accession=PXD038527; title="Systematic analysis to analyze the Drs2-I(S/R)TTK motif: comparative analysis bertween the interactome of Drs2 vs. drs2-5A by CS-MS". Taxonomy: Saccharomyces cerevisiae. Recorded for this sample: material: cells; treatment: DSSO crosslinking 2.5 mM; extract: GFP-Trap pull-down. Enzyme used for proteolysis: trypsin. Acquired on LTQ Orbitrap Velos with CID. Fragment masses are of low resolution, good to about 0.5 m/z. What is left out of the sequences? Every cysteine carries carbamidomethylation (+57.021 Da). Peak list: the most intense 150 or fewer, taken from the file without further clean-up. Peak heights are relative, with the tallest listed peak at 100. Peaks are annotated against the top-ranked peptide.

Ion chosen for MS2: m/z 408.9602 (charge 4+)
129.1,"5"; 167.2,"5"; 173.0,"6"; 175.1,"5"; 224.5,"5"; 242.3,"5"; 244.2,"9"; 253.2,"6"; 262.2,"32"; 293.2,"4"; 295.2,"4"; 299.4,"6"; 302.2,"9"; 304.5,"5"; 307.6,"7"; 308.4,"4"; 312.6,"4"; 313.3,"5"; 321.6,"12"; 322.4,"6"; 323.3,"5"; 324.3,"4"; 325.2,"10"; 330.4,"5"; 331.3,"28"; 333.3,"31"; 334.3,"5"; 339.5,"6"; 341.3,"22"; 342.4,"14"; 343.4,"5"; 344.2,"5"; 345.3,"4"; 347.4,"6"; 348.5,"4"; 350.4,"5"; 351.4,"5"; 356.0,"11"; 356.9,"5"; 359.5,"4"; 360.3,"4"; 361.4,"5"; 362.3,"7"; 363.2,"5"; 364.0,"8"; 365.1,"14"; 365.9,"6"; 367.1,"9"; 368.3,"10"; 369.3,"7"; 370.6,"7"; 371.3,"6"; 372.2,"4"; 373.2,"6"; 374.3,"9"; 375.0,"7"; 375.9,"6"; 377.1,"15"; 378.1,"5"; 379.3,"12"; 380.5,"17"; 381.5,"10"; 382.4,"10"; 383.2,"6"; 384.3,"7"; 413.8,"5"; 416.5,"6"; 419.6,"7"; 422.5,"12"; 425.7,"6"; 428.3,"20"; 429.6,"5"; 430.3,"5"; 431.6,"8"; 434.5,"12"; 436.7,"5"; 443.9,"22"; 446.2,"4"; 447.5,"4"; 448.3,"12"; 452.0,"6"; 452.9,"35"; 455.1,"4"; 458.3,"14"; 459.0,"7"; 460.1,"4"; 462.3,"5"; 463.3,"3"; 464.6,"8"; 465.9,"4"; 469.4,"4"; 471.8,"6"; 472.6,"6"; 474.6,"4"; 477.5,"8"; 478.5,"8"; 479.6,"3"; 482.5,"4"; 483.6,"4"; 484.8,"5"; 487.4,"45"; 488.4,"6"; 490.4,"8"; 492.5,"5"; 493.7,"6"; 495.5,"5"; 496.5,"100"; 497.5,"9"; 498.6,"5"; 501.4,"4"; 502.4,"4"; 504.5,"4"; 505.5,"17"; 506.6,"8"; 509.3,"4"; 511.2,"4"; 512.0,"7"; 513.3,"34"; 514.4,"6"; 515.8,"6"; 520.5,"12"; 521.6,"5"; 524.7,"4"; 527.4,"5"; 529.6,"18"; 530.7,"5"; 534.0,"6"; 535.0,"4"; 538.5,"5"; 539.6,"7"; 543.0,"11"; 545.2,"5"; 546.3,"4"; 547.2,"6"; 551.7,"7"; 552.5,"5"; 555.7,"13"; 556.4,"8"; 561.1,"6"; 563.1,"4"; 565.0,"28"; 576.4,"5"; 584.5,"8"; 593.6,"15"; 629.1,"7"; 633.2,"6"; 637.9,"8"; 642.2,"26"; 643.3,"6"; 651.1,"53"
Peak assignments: y2 +SR = 262.2, y3 +A = 333.3, y4 +D = 448.3, y9²⁺ = 452.9, y10²⁺ +S = 496.5, b3 +KLV = 341.3, b5 +GD = 513.3, b10²⁺ = 529.6, b11²⁺ +A = 565.0, b12²⁺ +G = 593.6, b13²⁺ +D = 651.1, b5 13C = 514.4
Peptide: KLVGDESEKAAGDASR [99%]
Modifications: none; Calculated mass: 1631.8115 Da; Precursor mass error: +0.1 ppm; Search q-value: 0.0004; Observed mass: 1631.812 Da; Stretches of unproven order: K1-V3, G4-D5, E8-A10, S15-R16